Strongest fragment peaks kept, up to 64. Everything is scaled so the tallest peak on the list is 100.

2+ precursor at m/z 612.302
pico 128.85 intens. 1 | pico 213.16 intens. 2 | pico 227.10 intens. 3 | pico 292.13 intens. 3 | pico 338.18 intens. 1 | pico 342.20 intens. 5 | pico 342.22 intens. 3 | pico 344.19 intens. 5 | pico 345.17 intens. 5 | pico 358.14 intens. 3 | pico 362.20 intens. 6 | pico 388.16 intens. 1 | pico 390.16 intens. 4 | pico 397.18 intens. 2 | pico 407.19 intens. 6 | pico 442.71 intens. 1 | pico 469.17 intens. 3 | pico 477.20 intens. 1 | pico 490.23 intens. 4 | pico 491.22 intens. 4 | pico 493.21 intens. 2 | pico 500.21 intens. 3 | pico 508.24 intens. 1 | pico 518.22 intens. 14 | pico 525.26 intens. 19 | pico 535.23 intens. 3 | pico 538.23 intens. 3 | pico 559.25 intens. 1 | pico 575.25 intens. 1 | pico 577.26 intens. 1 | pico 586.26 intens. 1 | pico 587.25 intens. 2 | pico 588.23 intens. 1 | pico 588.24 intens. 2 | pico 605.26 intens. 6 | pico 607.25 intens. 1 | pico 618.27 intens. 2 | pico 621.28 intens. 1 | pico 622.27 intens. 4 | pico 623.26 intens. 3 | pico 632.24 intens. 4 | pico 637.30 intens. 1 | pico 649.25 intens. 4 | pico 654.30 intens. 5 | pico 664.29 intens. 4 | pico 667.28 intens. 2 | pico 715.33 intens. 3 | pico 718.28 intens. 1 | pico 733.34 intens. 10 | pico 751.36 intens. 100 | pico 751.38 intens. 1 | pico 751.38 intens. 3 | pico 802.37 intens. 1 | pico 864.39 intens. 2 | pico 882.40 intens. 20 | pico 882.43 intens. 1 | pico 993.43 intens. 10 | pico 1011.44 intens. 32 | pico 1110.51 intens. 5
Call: LVEMPEYQSK
How sure: leaning, 75%
Other possibilities: IVEMPEYQSK, doubtful, 20%
Fragment matches (best match):
- y6, 751.36
- y8, 1011.44
- y7, 882.40
- y4, 525.26
- int. PEYQ, 518.22
- y6-H2O, 733.34
- y8-H2O, 993.43
- y3, 362.20
- y5, 654.30
- y3-NH3, 345.17
- y3-H2O, 344.19
- b3, 342.20
- y9, 1110.51
- int. PEY, 390.16
- int. EMP, 358.14
- int. PE, 227.10
- int. YQ, 292.13
- y7-H2O, 864.39
- b2, 213.16
- y4-NH3, 508.24

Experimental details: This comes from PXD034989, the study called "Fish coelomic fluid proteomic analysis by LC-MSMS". Cleaved with trypsin. Measurements were performed with timsTOF Pro as the instrument.